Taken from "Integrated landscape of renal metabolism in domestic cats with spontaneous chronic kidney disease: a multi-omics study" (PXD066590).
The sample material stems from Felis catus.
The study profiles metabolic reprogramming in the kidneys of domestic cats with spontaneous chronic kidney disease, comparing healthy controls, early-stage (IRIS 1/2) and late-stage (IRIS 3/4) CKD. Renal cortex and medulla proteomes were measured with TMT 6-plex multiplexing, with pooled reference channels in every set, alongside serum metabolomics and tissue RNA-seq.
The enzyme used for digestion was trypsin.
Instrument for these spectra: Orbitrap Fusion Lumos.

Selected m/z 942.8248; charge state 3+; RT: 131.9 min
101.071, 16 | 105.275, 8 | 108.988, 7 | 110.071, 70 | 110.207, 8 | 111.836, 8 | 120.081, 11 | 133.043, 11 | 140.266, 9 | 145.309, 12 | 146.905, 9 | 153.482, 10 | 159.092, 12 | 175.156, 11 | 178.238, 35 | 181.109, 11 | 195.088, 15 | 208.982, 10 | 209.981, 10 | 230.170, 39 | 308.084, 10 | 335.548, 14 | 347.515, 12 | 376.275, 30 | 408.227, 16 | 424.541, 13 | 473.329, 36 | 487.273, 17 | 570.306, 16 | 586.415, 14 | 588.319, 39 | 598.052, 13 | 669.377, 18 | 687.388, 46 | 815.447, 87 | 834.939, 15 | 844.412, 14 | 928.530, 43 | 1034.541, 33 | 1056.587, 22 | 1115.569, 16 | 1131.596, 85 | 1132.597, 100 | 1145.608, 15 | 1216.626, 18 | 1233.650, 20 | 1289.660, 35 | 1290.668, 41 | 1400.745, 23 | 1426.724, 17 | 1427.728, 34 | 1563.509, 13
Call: (tmt)-AGETVQIQC(cam)LAHGTPPLTFQWSR
How sure: 99%
Modified residues: a TMT 6/10/11-plex tag on the N-terminus and carbamidomethylation on C9 | Molecular formula: C123[13C]4H197N34[15N]O36S | Calculated monoisotopic mass: 2825.4486 Da | Error: +1.4 ppm | Cleavages seen: 11 of 22 | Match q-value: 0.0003 | Protein: Heparan sulfate proteoglycan 2 (HSPG2, A0ABI8AJX6) | Protein's organism: Felis catus | Observed mass: 2825.453 Da | Order not shown by the fragments: A1-E3, L10-A11, G13-T14, P16-R23
Annotated peaks:
101.071, 16 <Q immonium> | 105.275, 8 <unknown> | 108.988, 7 <unknown> | 110.071, 70 <H immonium> | 110.207, 8 <unknown> | 111.836, 8 <unknown> | 120.081, 11 <F immonium> | 133.043, 11 <C(cam) immonium> | 140.266, 9 <unknown> | 145.309, 12 <unknown> | 146.905, 9 <unknown> | 153.482, 10 <unknown> | 159.092, 12 <W immonium> | 175.156, 11 <unknown> | 178.238, 35 <unknown> | 181.109, 11 <unknown> | 195.088, 15 <int(HG)> | 208.982, 10 <unknown> | 209.981, 10 <unknown> | 230.170, 39 <cleaved tag> | 308.084, 10 <unknown> | 335.548, 14 <unknown> | 347.515, 12 <unknown> | 376.275, 30 <unknown> | 408.227, 16 <unknown> | 424.541, 13 <unknown> | 473.329, 36 <unknown> | 487.273, 17 <b3> | 570.306, 16 <b4-H2O> | 586.415, 14 <unknown> | 588.319, 39 <b4> | 598.052, 13 <unknown> | 669.377, 18 <b5-H2O> | 687.388, 46 <b5> | 815.447, 87 <b6> | 834.939, 15 <unknown> | 844.412, 14 <unknown> | 928.530, 43 <b7> | 1034.541, 33 <y8> | 1056.587, 22 <b8> | 1115.569, 16 <unknown> | 1131.596, 85 <y9> | 1132.597, 100 <y9+i> | 1145.608, 15 <unknown> | 1216.626, 18 <b9> | 1233.650, 20 <unknown> | 1289.660, 35 <y11> | 1290.668, 41 <y11+i> | 1400.745, 23 <b11> | 1426.724, 17 <y12> | 1427.728, 34 <unknown> | 1563.509, 13 <unknown>